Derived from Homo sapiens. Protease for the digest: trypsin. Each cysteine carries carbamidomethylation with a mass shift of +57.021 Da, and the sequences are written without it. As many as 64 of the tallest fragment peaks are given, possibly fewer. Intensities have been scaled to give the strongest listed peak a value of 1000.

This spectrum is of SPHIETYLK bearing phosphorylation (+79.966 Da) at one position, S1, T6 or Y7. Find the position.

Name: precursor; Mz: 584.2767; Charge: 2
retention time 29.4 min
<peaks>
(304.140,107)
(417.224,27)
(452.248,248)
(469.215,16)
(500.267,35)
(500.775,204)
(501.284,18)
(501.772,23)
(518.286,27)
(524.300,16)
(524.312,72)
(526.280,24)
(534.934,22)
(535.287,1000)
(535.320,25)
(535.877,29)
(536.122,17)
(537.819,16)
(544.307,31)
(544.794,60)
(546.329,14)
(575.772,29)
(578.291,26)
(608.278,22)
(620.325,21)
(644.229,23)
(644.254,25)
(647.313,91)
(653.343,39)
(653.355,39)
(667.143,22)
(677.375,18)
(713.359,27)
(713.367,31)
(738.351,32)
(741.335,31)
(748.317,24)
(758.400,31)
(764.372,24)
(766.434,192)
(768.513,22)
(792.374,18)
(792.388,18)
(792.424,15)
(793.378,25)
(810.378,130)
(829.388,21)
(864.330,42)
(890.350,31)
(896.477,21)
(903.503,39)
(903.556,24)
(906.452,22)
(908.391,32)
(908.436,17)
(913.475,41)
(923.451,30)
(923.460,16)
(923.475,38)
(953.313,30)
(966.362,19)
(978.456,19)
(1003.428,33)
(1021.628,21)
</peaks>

Site assignment: S1 (S[Phospho]PHIETYLK). y7^2 at 452.248, y8^2 at 500.775 and y6 at 766.434 can be explained by S1 but not by T6. y7^2 at 452.248, y8^2 at 500.775 and y6 at 766.434 will fit S1 but will not fit Y7.

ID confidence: 0.99
Matched peaks: 304.140 b3-H3PO4 | 417.224 b4-H3PO4 | 452.248 y7^2 | 500.775 y8^2 | 524.312 y4 | 535.287 prec-H3PO4^2 | 575.772 prec-NH3^2 | 644.254 b5 | 647.313 b6-H3PO4 | 653.355 y5 | 766.434 y6 | 810.378 b7-H3PO4 | 890.350 b7-H2O | 903.503 y7 | 923.460 b8-H3PO4 | 1003.428 b8-H2O